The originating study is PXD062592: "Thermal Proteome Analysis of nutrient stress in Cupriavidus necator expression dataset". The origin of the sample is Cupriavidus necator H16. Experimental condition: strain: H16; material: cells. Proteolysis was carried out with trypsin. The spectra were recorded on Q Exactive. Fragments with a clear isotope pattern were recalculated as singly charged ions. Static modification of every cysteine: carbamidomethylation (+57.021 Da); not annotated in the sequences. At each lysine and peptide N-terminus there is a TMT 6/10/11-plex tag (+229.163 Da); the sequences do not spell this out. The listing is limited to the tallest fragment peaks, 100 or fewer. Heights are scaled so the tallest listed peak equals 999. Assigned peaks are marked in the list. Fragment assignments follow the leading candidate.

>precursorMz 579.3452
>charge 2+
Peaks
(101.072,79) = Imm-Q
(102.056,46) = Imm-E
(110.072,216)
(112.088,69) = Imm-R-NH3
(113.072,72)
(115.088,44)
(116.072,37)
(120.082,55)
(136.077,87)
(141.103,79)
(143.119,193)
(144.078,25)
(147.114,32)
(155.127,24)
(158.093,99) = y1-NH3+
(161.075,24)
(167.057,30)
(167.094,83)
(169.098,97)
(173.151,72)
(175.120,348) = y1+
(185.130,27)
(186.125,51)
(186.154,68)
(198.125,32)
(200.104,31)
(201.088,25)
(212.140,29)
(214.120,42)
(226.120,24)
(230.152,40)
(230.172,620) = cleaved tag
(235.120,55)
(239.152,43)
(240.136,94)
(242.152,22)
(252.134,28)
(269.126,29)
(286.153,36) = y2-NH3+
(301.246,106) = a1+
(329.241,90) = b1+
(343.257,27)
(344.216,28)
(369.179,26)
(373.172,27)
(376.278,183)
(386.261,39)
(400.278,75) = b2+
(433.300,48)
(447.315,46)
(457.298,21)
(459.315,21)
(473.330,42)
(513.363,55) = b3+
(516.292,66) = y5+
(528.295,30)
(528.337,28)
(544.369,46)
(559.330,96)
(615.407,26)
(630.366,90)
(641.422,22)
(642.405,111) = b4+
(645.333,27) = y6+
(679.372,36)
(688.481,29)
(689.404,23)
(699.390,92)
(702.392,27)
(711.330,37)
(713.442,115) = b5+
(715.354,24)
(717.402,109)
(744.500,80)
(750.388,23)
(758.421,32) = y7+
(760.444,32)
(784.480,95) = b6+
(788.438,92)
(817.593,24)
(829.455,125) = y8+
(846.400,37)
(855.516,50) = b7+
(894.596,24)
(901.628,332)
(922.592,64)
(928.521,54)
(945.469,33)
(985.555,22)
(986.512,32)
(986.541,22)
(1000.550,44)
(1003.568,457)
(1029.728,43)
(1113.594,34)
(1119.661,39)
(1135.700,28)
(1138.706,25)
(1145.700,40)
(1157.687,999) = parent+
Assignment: VAIEAAAQR
Est. probability: 99%
Modifications: only the fixed ones
Calculated monoisotopic mass: 1156.6767 Da
Share of listed intensity explained: 41%
Bonds covered: 8 of 8
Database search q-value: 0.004
Source protein: Pirin family protein (H16_A0355, Q0KER5)
Order not fixed by the main ion series: none